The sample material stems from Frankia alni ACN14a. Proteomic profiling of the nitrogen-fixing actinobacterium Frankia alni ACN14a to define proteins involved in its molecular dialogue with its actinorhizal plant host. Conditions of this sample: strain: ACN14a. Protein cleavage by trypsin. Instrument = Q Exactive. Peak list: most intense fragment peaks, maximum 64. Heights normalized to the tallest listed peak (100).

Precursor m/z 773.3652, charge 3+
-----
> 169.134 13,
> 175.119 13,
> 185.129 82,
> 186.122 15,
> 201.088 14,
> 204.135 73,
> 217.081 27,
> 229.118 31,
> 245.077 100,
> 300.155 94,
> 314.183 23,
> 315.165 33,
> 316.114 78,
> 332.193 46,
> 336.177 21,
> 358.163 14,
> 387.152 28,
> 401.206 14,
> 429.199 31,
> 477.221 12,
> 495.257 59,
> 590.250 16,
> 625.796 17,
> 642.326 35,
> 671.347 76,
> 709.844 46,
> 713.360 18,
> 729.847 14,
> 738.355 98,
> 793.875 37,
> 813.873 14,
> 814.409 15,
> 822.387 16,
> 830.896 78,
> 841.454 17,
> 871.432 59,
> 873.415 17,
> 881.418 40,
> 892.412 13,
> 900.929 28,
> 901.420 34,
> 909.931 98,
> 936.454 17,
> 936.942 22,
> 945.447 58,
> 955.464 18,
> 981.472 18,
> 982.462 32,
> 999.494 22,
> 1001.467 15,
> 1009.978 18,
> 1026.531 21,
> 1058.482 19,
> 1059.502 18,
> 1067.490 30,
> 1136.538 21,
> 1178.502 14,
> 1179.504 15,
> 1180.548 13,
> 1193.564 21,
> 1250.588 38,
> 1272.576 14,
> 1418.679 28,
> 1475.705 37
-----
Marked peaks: b2 (185.129) | y2-H2O (186.122) | int(EA) (201.088) | y2 (204.135) | int(DE-CO) (217.081) | int(LD) (229.118) | int(DE) (245.077) | b3 (300.155) | y3-H2O (314.183) | y3-NH3 (315.165) | int(DEA) (316.114) | y3 (332.193) | int(LDE) (358.163) | a4 (401.206) | b4 (429.199) | y4 (495.257) | y12++ (625.796) | y5 (642.326) | y14++ (709.844) | y6 (713.360) | y15-NH3++ (729.847) | y15++ (738.355) | y16-NH3++ (793.875) | y7 (814.409) | y17-NH3++ (822.387) | y17++ (830.896) | y8 (871.432) | y18++ (881.418) | y19-H2O++ (900.929) | y19-NH3++ (901.420) | y19++ (909.931) | y20-NH3++ (936.942) | y20++ (945.447) | y9-H2O (981.472) | y9-NH3 (982.462) | y9 (999.494) | y21-NH3++ (1001.467) | y21++ (1009.978) | y22-H2O++ (1058.482) | y22++ (1067.490) | y10 (1136.538) | y11 (1193.564) | y12 (1250.588) | y14 (1418.679) | y15 (1475.705)
Candidate: ALDEAGTGQGPAGGHQGTAFYQGK
How sure: high, 99%
Could also be: none close
PTMs: none
Chemical formula: C99H148N30O35
Monoisotopic mass: 2317.0723 Da
Precursor mass error: +0.6 ppm
Bonds covered: 19 of 23
From protein: Broad-specificity linear acyl-CoA dehydrogenase FadE5 (FRAAL0066, Q0RUJ1)
Organism: Frankia alni
Neutral mass: 2317.074 Da
Order not shown by the fragments: A1-L2, G8-Q9, P11-A12, G23-K24